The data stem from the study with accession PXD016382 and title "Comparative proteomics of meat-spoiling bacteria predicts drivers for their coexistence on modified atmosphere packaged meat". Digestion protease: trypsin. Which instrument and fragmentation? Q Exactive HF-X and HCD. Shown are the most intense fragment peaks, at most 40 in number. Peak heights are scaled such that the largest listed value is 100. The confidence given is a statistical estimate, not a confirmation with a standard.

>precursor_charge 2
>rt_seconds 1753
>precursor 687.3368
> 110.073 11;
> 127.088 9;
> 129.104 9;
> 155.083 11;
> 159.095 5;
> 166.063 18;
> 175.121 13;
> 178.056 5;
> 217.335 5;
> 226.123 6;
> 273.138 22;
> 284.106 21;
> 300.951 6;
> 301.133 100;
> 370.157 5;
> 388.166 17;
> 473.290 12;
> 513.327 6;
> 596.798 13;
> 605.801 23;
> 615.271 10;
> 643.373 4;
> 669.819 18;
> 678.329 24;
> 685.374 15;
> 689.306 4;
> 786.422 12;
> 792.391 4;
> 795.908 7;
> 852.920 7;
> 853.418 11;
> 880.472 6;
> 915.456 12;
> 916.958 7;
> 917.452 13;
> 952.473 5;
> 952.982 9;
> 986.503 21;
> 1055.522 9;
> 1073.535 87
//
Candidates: {"YHSAETPDNALR": "99%"}
Modifications: none
Elemental formula: C58H88N18O21
Calculated mass: 1372.6371 Da
Matched intensity: 67%
Backbone bonds with an ion: 8 of 11
Annotation: [(175.121, "y1"), (473.290, "y4"), (685.374, "y6"), (786.422, "y7"), (915.456, "y8"), (986.503, "y9"), (1073.535, "y10"), (605.801, "y11++"), (301.133, "b2"), (388.166, "b3"), (689.306, "b6"), (1055.522, "y10-H2O"), (596.798, "y11-H2O++"), (370.157, "b3-H2O"), (273.138, "a2"), (678.329, "parent-H2O++"), (110.073, "immonium H")]